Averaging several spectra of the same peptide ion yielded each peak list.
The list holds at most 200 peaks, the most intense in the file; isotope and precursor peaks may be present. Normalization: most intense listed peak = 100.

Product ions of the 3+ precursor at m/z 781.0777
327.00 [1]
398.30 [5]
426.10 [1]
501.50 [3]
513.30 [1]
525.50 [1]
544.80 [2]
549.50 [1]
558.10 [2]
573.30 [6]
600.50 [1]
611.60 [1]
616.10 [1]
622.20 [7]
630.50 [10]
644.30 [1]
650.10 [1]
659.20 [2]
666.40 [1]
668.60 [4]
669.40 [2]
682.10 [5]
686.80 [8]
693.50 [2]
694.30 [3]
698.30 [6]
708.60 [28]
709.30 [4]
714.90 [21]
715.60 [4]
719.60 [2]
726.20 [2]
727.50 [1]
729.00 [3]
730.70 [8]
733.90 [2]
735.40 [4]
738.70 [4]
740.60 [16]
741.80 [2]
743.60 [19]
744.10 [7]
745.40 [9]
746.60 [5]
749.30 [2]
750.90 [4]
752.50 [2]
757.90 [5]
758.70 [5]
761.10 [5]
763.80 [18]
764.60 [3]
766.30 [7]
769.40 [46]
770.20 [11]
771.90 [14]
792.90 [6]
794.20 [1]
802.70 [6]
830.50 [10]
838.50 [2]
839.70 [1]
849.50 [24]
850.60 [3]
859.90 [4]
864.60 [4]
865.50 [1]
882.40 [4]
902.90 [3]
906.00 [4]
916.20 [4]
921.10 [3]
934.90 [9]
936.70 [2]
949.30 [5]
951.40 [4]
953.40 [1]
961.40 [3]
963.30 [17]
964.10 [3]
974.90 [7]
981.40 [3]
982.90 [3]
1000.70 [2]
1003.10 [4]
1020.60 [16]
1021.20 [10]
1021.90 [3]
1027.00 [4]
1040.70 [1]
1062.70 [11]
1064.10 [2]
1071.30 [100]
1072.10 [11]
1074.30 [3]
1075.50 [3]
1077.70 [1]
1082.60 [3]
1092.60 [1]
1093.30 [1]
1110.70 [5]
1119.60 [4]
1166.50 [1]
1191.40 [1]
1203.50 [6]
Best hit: SLTDGGLLVLLNGHSYTVYYR (0.99)
Modified residues: none
Elemental formula: C107H165N27O32
Monoisotopic mass: 2340.2114 Da
Explained intensity: 33%
Bonds covered: 10 of 20
Species: Schizosaccharomyces pombe
Interpreted peaks: 951.40 y7, 630.50 y10++, 743.60 y12++, 792.90 y13++, 849.50 y14++, 906.00 y15++, 934.90 y16++, 963.30 y17++, 1020.60 y18++, 1071.30 y19++, 1082.60 b11, 686.80 y11++ or b14-H2O++

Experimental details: Sample source (organism): Schizosaccharomyces pombe. Fragmentation method: CID. Fragment m/z values are accurate only to about 0.5.